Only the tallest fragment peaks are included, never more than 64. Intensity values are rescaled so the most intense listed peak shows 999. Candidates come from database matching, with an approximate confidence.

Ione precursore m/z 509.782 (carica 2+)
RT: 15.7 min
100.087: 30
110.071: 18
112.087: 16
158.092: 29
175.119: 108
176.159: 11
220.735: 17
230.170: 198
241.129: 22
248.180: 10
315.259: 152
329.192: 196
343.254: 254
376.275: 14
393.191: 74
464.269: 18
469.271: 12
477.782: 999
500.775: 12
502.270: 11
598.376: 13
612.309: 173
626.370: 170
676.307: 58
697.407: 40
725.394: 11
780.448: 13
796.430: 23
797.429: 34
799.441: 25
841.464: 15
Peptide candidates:
  (+229.16)-IPADAM(+15.99)R [very high, 99%]
Modifications: a TMT 6/10/11-plex tag on the N-terminus and oxidation on M6 | Chemical formula: C40[13C]4H76N11[15N]O13S | Intensity explained: 90% | Bonds covered: 4 of 6 | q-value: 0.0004 | Species: Oceanidesulfovibrio marinus | Precursor neutral mass: 1017.549 Da | Residues the ladder does not order: P2-D4
Peak assignments:
100.087: 30 "?"
110.071: 18 "?"
112.087: 16 "immonium R-NH3"
158.092: 29 "y1-NH3"
175.119: 108 "y1"
176.159: 11 "?"
220.735: 17 "?"
230.170: 198 "intact tag"
241.129: 22 "?"
248.180: 10 "?"
315.259: 152 "a1"
329.192: 196 "y3-CH4SO"
343.254: 254 "b1"
376.275: 14 "?"
393.191: 74 "y3"
464.269: 18 "?"
469.271: 12 "?"
477.782: 999 "p-CH4SO²⁺"
500.775: 12 "p-H2O²⁺"
502.270: 11 "?"
598.376: 13 "a4"
612.309: 173 "y6-CH4SO"
626.370: 170 "b4"
676.307: 58 "y6"
697.407: 40 "b5"
725.394: 11 "?"
780.448: 13 "b6-CH4SO"
796.430: 23 "?"
797.429: 34 "?"
799.441: 25 "?"
841.464: 15 "?"

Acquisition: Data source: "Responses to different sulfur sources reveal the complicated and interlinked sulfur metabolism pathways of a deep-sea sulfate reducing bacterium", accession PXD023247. Sample: Oceanidesulfovibrio marinus. Sample details: run type: fraction series; strain: CS1; material: cells. The peptides result from digestion with trypsin. Setup: Q Exactive Plus, HCD.